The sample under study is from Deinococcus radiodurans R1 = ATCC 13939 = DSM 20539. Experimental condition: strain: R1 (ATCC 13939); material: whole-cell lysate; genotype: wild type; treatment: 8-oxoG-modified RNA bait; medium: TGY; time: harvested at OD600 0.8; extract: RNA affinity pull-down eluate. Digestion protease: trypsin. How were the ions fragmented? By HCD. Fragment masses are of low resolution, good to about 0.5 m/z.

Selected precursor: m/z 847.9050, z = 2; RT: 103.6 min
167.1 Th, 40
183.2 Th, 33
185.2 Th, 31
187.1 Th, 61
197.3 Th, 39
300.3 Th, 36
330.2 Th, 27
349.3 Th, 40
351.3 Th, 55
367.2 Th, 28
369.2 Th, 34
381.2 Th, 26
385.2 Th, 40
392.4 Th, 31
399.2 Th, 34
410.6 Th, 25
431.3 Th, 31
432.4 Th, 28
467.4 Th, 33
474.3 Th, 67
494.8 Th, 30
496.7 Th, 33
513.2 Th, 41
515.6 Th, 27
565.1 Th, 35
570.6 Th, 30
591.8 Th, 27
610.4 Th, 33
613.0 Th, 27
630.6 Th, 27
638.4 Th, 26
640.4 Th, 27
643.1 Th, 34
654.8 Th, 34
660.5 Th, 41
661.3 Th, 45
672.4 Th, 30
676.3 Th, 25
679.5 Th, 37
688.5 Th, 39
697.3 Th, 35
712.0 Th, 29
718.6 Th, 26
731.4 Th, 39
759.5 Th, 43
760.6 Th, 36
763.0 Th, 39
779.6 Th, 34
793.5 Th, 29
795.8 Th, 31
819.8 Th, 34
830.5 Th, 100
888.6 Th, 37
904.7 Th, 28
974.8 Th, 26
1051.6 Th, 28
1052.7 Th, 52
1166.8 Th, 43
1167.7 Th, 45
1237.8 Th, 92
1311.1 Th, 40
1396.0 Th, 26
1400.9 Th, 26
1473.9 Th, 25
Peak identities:
y3 +WLR: 474.3
y5 +AD: 660.5
y6 +V: 759.5
y7 +E: 888.6
y8 +Y: 1051.6
y9 +D: 1166.8
y10 +A: 1237.8
y11++ +A: 654.8
y12 +S: 1396.0
b2 +EG: 187.1
b3 +L: 300.3
b4-H2O: 369.2
Shortlist: {"EGLSAADYEVADWLR": 0.99}
PTMs: none
Calculated monoisotopic mass: 1693.7948 Da
Matched intensity: 23%
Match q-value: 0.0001
Organism: Deinococcus radiodurans
Neutral mass: 1693.795 Da
Order taken from the database: E1-G2, A11-D12, W13-R15